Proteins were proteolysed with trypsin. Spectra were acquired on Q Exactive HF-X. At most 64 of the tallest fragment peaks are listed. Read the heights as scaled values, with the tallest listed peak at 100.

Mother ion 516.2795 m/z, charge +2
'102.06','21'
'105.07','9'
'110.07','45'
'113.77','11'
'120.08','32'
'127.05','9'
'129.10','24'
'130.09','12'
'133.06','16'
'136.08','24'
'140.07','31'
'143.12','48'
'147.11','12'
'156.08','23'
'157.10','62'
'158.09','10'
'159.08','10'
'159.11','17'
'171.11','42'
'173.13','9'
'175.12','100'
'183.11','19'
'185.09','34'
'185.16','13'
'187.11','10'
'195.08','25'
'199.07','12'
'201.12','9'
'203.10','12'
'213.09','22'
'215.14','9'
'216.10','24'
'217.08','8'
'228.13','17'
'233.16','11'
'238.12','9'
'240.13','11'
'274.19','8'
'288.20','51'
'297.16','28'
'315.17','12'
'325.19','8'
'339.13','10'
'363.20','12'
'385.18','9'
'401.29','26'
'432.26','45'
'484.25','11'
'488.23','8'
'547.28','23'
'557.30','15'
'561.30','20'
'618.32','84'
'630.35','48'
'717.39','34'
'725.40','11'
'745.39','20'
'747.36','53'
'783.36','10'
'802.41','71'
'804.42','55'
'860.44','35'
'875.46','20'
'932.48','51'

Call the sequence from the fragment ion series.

With a charge of 2+, the precursor at m/z 516.2795 amounts to 1030.544 Da as a neutral molecule.

In the y series, reading runs from the C-terminus and begins at water plus a proton (19.018):
y1 175.12: +156.10 = R
y(n) 432.26: +257.14 = a gap that may be E + K, or R + T (this step gives no order)
y(n) 547.28: +115.02 = D
y(n) 618.32: +71.04 = A
y(n) 717.39: +99.07 = V
y(n) 804.42: +87.03 = S
y(n) 875.46: +71.04 = A
y(n) 932.48: +57.02 = G
End of the y ladder to MH+: 99.07 = V

Here is the b series, read from the N-terminus and starting from a proton (1.007):
b(n) 157.10: +156.09 = a gap that may be R, or G + V (this step gives no order)
b(n) 228.13: +71.03 = A
b(n) 315.17: +87.04 = S

Sequence with mass gaps: VGASVAD{257.14}R.

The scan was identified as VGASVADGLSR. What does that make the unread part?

257.14 Da is GLS, whose residues add up to 257.138.
Peptide mass: 1030.541 Da (calculated).

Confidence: near certain
Fragment annotation: 129.10 [a2+], 157.10 [b2+], 158.09 [y1-NH3+], 175.12 [y1+], 216.10 [int. GAS], 228.13 [b3+], 297.16 [b4-H2O+], 315.17 [b4+], 432.26 [y4+], 547.28 [y5+], 618.32 [y6+], 717.39 [y7+], 804.42 [y8+], 875.46 [y9+], 932.48 [y10+]